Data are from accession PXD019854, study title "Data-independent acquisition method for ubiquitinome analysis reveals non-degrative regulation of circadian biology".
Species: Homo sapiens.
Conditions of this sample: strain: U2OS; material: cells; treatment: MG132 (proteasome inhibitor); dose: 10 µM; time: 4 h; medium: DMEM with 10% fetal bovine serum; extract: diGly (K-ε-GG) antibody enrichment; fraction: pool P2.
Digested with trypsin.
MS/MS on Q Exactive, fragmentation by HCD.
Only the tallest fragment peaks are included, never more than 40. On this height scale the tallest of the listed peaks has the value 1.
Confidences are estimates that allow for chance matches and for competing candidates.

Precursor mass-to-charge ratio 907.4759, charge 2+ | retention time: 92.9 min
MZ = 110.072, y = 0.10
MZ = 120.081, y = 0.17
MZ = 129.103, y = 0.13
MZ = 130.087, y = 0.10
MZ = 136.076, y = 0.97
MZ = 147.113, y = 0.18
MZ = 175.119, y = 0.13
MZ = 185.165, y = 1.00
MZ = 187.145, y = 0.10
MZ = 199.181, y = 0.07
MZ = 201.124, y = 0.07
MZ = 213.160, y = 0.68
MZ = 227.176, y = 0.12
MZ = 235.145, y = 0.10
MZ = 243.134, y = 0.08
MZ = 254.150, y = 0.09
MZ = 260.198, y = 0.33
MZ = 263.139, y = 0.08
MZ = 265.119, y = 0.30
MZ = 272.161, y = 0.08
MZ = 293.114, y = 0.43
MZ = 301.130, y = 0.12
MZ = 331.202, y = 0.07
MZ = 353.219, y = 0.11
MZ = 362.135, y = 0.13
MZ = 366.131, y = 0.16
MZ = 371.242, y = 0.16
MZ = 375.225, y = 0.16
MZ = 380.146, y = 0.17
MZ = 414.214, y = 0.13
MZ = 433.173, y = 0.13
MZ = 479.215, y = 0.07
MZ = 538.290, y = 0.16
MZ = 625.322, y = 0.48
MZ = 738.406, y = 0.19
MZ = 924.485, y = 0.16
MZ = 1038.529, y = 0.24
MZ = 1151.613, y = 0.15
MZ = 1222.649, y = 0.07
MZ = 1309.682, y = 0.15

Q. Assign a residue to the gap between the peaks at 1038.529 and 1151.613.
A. Gap: 113.084 | Match: leucine or isoleucine (L/I) | Residue mass: 113.084

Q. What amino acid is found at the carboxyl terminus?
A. Lysine (K)

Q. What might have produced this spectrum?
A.
- LVYESAINWISYDLK 99%

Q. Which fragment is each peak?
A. y1 at 147.113; y2 at 260.198; y3 at 375.225; y4 at 538.290; y5 at 625.322; y6 at 738.406; y7 at 924.485; y8 at 1038.529; y9 at 1151.613; y10 at 1222.649; y11 at 1309.682; b2 at 213.160; y1-H2O at 129.103; y1-NH3 at 130.087; a2 at 185.165; internal IS at 201.124; internal VY-CO at 235.145; internal SAI-H2O at 254.150; internal VY at 263.139; internal YE-CO at 265.119; internal SAI at 272.161; internal YE at 293.114; internal NW at 301.130; internal YES-H2O at 362.135; internal SYD at 366.131; internal YES at 380.146; internal INW at 414.214; internal VYES at 479.215; immonium Y at 136.076

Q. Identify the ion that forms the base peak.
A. The peak at m/z 185.165 comes from a2, that is, the first 2 residues (LV), charge 1+, minus CO.

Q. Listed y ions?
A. y1, y2, y3, y4, y5, y6, y7, y8, y9, y10 and y11.

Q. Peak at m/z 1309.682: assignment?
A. The peak at m/z 1309.682 is the ion y11, which here means the last 11 residues (SAINWISYDLK), charge 1+.

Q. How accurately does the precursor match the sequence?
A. The theoretical value, m/z 907.4722, yields a relative error of +4.1 ppm.